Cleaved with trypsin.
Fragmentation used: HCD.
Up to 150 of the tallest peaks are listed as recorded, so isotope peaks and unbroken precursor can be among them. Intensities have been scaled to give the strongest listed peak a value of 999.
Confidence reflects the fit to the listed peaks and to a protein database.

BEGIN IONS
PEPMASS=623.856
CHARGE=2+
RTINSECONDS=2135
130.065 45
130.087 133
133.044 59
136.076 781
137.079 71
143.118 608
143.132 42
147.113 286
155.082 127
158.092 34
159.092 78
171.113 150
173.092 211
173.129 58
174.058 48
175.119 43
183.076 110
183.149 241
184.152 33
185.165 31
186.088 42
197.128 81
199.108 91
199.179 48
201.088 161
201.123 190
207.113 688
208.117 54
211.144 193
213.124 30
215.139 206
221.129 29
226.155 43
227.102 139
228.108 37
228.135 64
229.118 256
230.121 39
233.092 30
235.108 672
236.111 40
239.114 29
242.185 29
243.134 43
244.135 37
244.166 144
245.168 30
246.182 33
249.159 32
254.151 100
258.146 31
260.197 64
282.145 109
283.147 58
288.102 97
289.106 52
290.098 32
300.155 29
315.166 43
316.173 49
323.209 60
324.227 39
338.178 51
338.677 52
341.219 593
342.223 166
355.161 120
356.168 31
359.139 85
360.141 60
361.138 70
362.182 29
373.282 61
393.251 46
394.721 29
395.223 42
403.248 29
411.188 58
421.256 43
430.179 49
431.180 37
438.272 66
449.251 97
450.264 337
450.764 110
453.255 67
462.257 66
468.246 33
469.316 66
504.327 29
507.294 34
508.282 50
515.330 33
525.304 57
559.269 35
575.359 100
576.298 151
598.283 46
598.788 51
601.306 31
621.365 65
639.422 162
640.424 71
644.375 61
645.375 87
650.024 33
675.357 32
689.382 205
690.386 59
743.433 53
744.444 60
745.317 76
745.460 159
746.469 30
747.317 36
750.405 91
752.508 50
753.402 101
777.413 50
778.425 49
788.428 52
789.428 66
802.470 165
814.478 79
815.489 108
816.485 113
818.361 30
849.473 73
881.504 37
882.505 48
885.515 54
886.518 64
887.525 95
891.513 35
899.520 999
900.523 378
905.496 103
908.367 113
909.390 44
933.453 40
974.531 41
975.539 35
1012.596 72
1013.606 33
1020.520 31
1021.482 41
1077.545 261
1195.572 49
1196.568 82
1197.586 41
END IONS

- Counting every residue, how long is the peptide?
  It contains 11 residues.

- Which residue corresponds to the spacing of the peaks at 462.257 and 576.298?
  The gap comes to 114.041. The residue that fits is asparagine (N), residue mass 114.043.

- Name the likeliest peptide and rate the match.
  AYIPLINSLDK 99%

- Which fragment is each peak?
  y1	147.113
y4	462.257
y5	576.298
y6	689.382
y7	802.470
y8	899.520
y8(2+)	450.264
y9	1012.596
b2	235.108
y1-NH3	130.087
y5-NH3	559.269
y8-H2O	881.504
a2	207.113
int. INS	315.166
int. IPL	324.227
int. LIN	341.219
int. PLIN	438.272
int. PLINS	525.304
imm(Y)	136.076
imm(Y) iso1	137.079
a2 iso1	208.117
b2 iso1	236.111
int. LIN iso1	342.223
y8(2+) iso1	450.764
y6 iso1	690.386
y8 iso1	900.523
y9 iso1	1013.606
Probable second peptide in the scan: GIGDC(+57.02)GIAMLIK (2+, m/z 624.33): b2 171.113, b3 228.135, y2 260.197, y3 373.282, y5 575.359, y7 745.460, y8 905.496, y9 1020.520, y10 1077.545